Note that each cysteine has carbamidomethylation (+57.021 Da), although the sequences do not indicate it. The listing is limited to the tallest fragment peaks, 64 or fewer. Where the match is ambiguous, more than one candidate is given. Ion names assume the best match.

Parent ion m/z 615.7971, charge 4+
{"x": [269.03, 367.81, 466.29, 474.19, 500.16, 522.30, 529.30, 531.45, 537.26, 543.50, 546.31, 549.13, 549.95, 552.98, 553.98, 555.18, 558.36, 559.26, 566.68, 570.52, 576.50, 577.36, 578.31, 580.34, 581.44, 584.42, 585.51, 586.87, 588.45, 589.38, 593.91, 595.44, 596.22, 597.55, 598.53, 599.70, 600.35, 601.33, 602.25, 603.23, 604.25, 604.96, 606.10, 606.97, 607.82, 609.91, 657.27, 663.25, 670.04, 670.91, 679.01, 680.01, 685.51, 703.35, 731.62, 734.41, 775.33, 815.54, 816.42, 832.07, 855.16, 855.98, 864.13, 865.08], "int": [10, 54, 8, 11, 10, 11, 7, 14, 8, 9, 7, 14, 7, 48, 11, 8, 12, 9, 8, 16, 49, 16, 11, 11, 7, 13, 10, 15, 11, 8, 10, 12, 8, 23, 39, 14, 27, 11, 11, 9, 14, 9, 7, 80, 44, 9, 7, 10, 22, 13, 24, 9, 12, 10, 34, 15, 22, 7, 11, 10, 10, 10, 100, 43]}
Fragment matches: 474.19 y5, 703.35 y7, 816.42 y8, 546.31 y10(2+), 679.01 y12(2+), 815.54 y15(2+), 864.13 y16(2+), 576.50 y16(3+), 731.62 y20(3+), 269.03 b2, 734.41 b6, 367.81 b6(2+), 552.98 b10(2+), 685.51 b12(2+)
Best match: HMVTHKPGTDQHQM[Oxidation]LTQGAGNR
Confidence in the match: 0.98
Modified residues: oxidation on M14 | Molecular formula: C100H162N36O33S2 | Error: +1.9 ppm | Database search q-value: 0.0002 | Precursor neutral mass: 2459.159 Da

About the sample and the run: Recorded for this sample: run type: standard; material: synthetic tryptic peptide pool. Fragment spectra were generated by CID and measured on Orbitrap Fusion ETD. Low-resolution MS/MS; allow 0.5 m/z on fragment masses. No biological sample was used; the peptides were synthesised.